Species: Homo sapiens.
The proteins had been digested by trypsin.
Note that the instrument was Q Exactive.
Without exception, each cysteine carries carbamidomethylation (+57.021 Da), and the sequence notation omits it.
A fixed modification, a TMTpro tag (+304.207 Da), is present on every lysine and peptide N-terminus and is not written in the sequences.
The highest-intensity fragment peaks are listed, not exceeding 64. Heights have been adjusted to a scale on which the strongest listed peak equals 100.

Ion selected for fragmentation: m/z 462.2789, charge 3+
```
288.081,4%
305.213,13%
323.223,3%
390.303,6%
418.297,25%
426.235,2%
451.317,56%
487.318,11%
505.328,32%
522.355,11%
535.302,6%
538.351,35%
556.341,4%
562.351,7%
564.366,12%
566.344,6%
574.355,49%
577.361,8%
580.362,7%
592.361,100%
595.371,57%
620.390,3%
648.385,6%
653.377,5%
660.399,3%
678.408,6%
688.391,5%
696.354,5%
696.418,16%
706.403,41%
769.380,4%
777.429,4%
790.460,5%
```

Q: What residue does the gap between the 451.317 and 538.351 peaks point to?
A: The gap is 87.034, which matches serine (S), residue mass 87.032.

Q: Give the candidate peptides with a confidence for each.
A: ISSPTGSK (almost certain)

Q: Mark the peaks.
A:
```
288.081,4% ?
305.213,13% tag ion
323.223,3% ?
390.303,6% a(1)
418.297,25% b(1)
426.235,2% ?
451.317,56% y(1)
487.318,11% b(2)-H2O
505.328,32% b(2)
522.355,11% ?
535.302,6% ?
538.351,35% y(2)
556.341,4% ?
562.351,7% ?
564.366,12% a(3)
566.344,6% ?
574.355,49% b(3)-H2O
577.361,8% y(3)-H2O
580.362,7% ?
592.361,100% b(3)
595.371,57% y(3)
620.390,3% ?
648.385,6% ?
653.377,5% ?
660.399,3% ?
678.408,6% y(4)-H2O
688.391,5% ?
696.354,5% ?
696.418,16% y(4)
706.403,41% ?
769.380,4% ?
777.429,4% ?
790.460,5% b(5)
```

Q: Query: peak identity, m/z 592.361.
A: For m/z 592.361, the assignment is b(3): the first 3 residues (ISS), charge 1+.